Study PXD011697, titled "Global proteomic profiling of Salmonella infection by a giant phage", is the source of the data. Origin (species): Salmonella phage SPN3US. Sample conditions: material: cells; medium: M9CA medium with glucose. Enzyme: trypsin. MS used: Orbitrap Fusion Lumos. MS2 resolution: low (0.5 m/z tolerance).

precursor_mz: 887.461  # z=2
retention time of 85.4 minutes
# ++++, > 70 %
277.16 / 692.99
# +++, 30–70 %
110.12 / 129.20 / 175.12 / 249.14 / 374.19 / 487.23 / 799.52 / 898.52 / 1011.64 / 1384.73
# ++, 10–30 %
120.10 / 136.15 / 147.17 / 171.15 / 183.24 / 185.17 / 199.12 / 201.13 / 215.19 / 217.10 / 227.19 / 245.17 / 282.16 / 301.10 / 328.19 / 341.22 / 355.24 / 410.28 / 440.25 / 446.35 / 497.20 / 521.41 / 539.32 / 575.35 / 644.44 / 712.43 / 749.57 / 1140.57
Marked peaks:
175.12 y(1) +R
446.35 y(4) +GLT
575.35 y(5) +E
712.43 y(6) +H
799.52 y(7) +S
898.52 y(8) +V
1011.64 y(9) +L
1140.57 y(10) +E
644.44 y(11)++ +F
1384.73 y(12) +P
692.99 y(12)++
749.57 y(13)++ +I
277.16 b(2) +FE
487.23 b(4) +IP
249.14 a(2)
110.12 imm(H)
Peptide: FEIPFELVSHEGLTR, 0.99
Mods: none
Formula: C82H124N20O24
Theoretical neutral mass: 1772.9097 Da
Explained intensity: 55%
Observed mass: 1772.907 Da
Order taken from the database: F1-E2, G12-T14